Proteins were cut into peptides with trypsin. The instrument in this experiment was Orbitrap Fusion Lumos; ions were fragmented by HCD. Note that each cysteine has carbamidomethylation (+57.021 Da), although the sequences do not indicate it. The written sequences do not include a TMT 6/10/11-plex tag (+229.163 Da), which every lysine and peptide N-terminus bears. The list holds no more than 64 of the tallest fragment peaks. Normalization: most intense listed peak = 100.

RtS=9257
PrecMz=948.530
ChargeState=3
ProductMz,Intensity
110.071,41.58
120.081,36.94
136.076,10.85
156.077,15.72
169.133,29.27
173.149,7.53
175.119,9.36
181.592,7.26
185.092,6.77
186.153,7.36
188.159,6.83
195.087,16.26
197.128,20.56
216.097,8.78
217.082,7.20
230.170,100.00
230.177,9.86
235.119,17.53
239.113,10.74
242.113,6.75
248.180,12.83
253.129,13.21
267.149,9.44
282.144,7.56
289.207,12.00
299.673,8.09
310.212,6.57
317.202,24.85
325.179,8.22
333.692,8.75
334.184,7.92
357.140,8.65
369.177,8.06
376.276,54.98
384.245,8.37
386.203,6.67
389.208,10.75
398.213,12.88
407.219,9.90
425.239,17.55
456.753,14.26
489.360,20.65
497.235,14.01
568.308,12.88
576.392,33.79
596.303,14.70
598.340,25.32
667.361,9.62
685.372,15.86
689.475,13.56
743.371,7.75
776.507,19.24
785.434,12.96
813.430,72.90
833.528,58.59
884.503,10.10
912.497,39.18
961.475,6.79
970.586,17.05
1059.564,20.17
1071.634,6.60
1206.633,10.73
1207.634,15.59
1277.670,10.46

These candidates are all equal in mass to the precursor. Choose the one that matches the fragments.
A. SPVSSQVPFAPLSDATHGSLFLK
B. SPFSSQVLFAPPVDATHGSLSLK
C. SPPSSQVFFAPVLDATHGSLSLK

C, which is SPPSSQVFFAPVLDATHGSLSLK.

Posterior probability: 99%
Fragment ions: {"110.071": "Imm-H", "120.081": "Imm-F", "169.133": "internal PV-CO", "185.092": "internal PS", "195.087": "internal HG", "197.128": "internal PV", "216.097": "internal SQ", "230.170": "whole tag", "239.113": "internal TH", "282.144": "internal PPS", "289.207": "a(1)", "310.212": "internal PVL", "317.202": "b(1)", "369.177": "internal PPSS", "376.276": "y(1)", "425.239": "internal PVLD", "489.360": "y(2)", "497.235": "internal PPSSQ", "576.392": "y(3)", "596.303": "internal PPSSQV", "598.340": "b(4)", "667.361": "b(5)-H2O", "685.372": "b(5)", "689.475": "y(4)", "776.507": "y(5)", "785.434": "a(6)", "813.430": "b(6)", "833.528": "y(6)", "884.503": "y(15)-NH3++", "912.497": "b(7)", "970.586": "y(7)", "1059.564": "b(8)", "1071.634": "y(8)", "1206.633": "b(9)", "1207.634": "b(9) 13C", "1277.670": "b(10)"}